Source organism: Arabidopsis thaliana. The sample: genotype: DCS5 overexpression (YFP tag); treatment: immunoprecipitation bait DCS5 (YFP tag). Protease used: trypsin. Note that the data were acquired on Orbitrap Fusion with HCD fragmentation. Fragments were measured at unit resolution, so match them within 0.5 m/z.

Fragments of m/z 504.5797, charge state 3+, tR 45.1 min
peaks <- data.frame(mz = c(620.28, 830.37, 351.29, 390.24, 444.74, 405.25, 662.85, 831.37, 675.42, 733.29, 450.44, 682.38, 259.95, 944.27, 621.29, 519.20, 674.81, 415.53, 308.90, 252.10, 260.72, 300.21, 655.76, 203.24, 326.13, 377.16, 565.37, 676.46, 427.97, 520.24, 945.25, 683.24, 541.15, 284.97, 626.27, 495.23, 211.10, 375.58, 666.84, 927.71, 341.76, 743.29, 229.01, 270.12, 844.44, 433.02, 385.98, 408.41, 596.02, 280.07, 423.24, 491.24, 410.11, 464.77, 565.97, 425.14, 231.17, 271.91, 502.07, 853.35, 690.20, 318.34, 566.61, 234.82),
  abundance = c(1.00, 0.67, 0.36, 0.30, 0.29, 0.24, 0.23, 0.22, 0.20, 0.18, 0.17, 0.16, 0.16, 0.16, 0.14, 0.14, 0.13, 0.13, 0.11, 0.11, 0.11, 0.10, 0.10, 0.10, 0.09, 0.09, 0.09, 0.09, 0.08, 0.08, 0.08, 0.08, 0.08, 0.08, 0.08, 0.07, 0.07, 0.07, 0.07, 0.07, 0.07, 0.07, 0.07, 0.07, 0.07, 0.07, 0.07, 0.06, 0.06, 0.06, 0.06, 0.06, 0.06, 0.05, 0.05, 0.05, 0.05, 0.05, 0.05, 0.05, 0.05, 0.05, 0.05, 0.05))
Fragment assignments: 620.28 y5 | 733.29 y6 +L | 830.37 y7 +P | 415.53 y7^2 | 944.27 y8 +N | 541.15 y9^2 +H | 626.27 y11^2 +GI | 674.81 y12^2 +P | 450.44 y12^3 | 682.38 b6 | 341.76 b6^2 | 300.21 b3-18 | 390.24 y3 or b7^2 | 621.29 y5+i | 683.24 b6+i | 831.37 y7+i | 945.25 y8+i
Shortlist:
* YPGIHNPLDDTNR	99%
Molecular formula: C65H98N20O22
Calculated mass: 1510.7165 Da
Matched intensity: 46%
Bond coverage: 7 of 12
Precursor neutral mass: 1510.717 Da